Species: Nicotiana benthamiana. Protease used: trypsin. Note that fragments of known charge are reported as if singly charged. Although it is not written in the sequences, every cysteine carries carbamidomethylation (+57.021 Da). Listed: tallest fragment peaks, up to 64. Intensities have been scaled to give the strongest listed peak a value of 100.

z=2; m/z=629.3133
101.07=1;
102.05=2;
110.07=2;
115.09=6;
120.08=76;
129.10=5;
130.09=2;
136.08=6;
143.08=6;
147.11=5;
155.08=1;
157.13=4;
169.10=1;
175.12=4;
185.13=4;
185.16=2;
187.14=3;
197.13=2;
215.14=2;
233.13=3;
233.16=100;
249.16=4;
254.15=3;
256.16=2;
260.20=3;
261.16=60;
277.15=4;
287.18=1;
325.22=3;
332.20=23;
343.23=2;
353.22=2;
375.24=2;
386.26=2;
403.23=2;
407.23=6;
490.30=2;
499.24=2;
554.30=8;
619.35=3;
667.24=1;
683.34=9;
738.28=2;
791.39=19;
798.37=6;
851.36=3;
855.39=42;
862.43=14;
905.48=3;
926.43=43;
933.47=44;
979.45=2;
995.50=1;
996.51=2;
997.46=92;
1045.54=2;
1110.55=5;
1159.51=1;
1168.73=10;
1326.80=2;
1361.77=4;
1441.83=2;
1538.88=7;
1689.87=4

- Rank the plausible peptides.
  FLAAGDEFM[+15.9949]IK, high

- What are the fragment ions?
  102.05: Imm-E, 115.09: int. AA-CO, 120.08: Imm-F, 129.10: y(1)-H2O, 130.09: y(1)-NH3, 143.08: int. AA, 147.11: y(1), 157.13: int. LA-CO, 185.13: int. LA, 233.16: a(2), 256.16: int. LAA, 260.20: y(2), 261.16: b(2), 332.20: b(3), 343.23: y(3)-CH4SO, 375.24: a(4), 403.23: b(4), 407.23: y(3), 490.30: y(4)-CH4SO, 499.24: y(9)++, 554.30: y(4), 619.35: y(5)-CH4SO, 683.34: y(5), 791.39: y(7)-CH4SO, 798.37: y(6), 855.39: y(7), 862.43: y(8)-CH4SO, 926.43: y(8), 933.47: y(9)-CH4SO, 979.45: y(9)-H2O, 997.46: y(9), 1110.55: y(10)

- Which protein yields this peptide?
  Topless-related protein 4-like isoform X1 (LOC104248778, A0A1U7YN42, Nicotiana sylvestris), residues 617 to 627; the same sequence is also encoded elsewhere (other genes: 2).

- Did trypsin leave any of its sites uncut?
  It has none.

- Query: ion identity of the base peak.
  m/z: 233.16 | Ion: a(2) | Description: the first 2 residues (FL), charge 1+, minus CO